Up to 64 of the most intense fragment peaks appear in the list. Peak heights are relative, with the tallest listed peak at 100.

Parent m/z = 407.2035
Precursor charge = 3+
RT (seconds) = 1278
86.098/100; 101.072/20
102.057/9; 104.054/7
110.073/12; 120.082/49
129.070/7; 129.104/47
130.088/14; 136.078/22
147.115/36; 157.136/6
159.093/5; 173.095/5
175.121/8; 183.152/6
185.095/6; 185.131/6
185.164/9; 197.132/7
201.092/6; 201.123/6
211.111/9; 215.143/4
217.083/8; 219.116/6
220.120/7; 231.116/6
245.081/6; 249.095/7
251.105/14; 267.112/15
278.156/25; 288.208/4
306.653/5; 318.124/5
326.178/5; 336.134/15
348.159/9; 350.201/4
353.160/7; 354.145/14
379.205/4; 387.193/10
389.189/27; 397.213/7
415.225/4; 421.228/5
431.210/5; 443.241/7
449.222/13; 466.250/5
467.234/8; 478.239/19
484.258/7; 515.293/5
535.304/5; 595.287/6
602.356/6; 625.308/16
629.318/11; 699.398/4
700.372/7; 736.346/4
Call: EHSIQFAEMK (confident)
Formula: C53H82N14O17S | Theoretical neutral mass: 1218.5703 Da | Precursor error: +15.0 ppm | Intensity explained: 63% | Bonds covered: 7 of 9 | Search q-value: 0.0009 | Protein: Tenascin (TNC, P24821)
Annotation: imm(L/I) at 86.098, imm(Q) at 101.072, a_1 at 102.057, imm(M) at 104.054, imm(H) at 110.073, imm(F) at 120.082, y_1-H2O at 129.104, y_1-NH3 at 130.088, y_1 at 147.115, internal-FA at 219.116, b_2 at 267.112, y_2 at 278.156, b_3-H2O at 336.134, internal-FAE at 348.159, b_3 at 354.145, y_3-H2O at 389.189, b_4-H2O at 449.222, internal-HSIQ at 466.250, b_4 at 467.234, y_4 at 478.239, b_5 at 595.287, y_5 at 625.308, y_6-NH3 at 736.346

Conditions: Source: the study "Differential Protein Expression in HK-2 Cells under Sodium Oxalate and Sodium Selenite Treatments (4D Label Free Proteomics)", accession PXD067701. The origin of the sample is Homo sapiens. Sample details: strain: HK-2; material: cells; treatment: sodium oxalate. Protease: trypsin. The instrument in this experiment was Q Exactive; ions were fragmented by HCD.